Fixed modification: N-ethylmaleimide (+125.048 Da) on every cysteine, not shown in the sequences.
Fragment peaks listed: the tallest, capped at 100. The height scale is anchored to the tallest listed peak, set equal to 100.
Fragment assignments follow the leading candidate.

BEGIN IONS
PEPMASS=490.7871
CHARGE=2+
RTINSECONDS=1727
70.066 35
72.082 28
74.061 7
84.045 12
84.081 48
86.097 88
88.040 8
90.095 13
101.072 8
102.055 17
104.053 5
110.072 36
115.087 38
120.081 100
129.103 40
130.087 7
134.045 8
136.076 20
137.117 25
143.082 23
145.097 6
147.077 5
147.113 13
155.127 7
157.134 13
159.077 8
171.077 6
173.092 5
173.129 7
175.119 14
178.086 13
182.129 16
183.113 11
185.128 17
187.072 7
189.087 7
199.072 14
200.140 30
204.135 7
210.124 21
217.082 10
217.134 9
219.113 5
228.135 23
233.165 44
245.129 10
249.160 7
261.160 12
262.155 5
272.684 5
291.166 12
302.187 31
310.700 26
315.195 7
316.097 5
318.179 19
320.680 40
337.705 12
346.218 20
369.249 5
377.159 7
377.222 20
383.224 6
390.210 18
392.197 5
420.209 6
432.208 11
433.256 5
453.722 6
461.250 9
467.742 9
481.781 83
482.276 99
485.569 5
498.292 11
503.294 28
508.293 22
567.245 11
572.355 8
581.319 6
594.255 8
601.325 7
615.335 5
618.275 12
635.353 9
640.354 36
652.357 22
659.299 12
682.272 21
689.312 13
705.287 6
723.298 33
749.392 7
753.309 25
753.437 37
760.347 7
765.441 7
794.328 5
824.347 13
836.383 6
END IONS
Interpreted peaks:
- y1, 175.119
- y3, 390.210
- y4, 503.294
- y5, 640.354
- y5^2, 320.680
- y6, 753.437
- y6^2, 377.222
- b2, 228.135
- b2-H2O, 210.124
- b4-NH3, 461.250
- a1, 101.072
- a2, 200.140
- p-H2O^2, 481.781
- p-NH3^2, 482.276
- V immonium, 72.082
- T immonium, 74.061
- Q-NH3 immonium, 84.045
- L/I immonium, 86.097
- H immonium, 110.072
Call: QVIHINTR - 90%
Mods: none
Molecular formula: C42H73N15O12
Error: +3.4 ppm
Explained intensity: 36%
Bonds covered: 5 of 7
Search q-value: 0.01
Source protein: RNA-binding protein NOB1 (Dmel\CG2972, Q9W2Y4)
Taxon: Drosophila melanogaster
Neutral mass: 979.560 Da
Looks chimeric with: KKPFFAADM[+15.9949]ESGK (3+), giving y1 147.113, y2 204.135, y3 291.166, y4 420.209, y5 567.245, y6 682.272, y7 753.309, y8 824.347

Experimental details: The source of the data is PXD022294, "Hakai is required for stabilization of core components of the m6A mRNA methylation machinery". Species: Drosophila melanogaster. The sample: strain: S2R+; material: cells; silac mix: Hakai knockdown (heavy) vs lacZ control knockdown (light), forward. Protease used: trypsin. Precursors were fragmented using HCD; instrument: Q Exactive Plus.